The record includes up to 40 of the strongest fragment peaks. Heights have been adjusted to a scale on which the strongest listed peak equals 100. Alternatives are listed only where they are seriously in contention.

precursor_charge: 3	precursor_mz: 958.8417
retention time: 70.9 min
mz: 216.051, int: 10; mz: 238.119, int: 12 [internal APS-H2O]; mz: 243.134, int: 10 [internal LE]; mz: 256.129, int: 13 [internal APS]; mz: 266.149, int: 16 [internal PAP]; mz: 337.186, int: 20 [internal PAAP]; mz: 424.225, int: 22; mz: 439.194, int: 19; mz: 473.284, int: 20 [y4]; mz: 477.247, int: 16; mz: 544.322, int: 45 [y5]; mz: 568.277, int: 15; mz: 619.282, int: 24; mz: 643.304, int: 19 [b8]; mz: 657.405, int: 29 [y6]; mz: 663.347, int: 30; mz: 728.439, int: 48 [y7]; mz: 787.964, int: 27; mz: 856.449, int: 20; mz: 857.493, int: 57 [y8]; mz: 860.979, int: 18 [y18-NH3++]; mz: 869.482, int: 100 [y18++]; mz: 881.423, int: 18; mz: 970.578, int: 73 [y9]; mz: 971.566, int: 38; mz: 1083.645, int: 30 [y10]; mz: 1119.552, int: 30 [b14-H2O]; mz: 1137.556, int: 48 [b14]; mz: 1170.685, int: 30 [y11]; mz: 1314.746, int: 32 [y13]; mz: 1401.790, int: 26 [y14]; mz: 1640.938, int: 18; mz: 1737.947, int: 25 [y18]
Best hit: GSASATPAPSAPAAPPAASGSSILEALANIAR [90%]
Modified residues: none
Calculated monoisotopic mass: 2873.4883 Da
Matched intensity: 73%
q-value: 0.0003
Protein match: Rpb7-binding protein seb1 (FUG_LOCUS580704, A0A2H3G4Q0)
Organism: Gibberella zeae
Observed mass: 2873.503 Da
Order not fixed by the main ion series: G1-A8, P9-A14, P15-A18, G20-S21, N29-R32

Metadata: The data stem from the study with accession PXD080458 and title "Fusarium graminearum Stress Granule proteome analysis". organism=Fusarium graminearum. Recorded for this sample: extract: stress granule-enriched fraction. Cleavage enzyme: trypsin. Analysis was carried out on Q Exactive.